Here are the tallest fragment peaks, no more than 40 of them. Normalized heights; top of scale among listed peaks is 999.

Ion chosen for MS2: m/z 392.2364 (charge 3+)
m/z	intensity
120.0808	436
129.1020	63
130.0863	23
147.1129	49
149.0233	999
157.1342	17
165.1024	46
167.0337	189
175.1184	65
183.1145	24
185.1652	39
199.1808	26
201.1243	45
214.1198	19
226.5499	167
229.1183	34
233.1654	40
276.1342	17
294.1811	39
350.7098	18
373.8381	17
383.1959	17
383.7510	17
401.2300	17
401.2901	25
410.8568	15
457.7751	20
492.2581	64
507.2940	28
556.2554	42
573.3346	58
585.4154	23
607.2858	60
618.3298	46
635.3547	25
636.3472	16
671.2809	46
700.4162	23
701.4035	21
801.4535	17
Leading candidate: FLLTNSKVPR
Confidence: probable
Molecular formula: C54H91N15O14; Monoisotopic mass: 1173.6870 Da; Precursor error: +0.3 ppm; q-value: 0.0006; Residues the ladder does not order: F1-L2, N5-P9
Matched peaks:
175.12: y1
700.42: y6
350.71: y6++
801.45: y7
401.23: y7++
457.78: y8++
233.17: a2
120.08: immonium F

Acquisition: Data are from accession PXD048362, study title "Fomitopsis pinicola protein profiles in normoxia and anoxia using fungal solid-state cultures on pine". This one is from Fomitopsis pinicola. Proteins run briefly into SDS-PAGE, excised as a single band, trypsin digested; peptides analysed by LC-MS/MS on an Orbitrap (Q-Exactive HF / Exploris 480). Protease: trypsin. Mass spectrometer used: Orbitrap Exploris 480.